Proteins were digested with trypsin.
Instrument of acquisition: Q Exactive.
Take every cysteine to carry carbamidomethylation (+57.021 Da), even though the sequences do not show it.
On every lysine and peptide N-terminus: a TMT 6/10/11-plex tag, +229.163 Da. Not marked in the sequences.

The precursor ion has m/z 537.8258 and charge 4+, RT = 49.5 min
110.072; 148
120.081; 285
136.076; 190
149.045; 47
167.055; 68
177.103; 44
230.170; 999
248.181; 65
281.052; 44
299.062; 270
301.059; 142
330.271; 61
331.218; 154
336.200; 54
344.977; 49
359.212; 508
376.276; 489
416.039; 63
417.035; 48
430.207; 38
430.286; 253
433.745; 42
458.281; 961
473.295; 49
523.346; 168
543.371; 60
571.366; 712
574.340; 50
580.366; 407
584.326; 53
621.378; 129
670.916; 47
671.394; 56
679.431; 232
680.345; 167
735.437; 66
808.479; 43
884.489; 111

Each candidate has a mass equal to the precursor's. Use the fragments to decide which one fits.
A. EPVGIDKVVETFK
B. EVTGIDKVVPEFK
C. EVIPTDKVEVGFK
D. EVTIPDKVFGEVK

The answer is EVIPTDKVEVGFK, option C.

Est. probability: 0.99
Matched peaks:
120.081	Imm-F
230.170	tag ion
331.218	a1
359.212	b1
376.276	y1
430.286	a2
458.281	b2
473.295	internal-DK
523.346	y2
543.371	a3
571.366	b3
574.340	internal-TDK
580.366	y3
621.378	b7²⁺
670.916	b8²⁺
671.394	internal-PTDK
679.431	y4
735.437	b9²⁺
808.479	y5
884.489	b6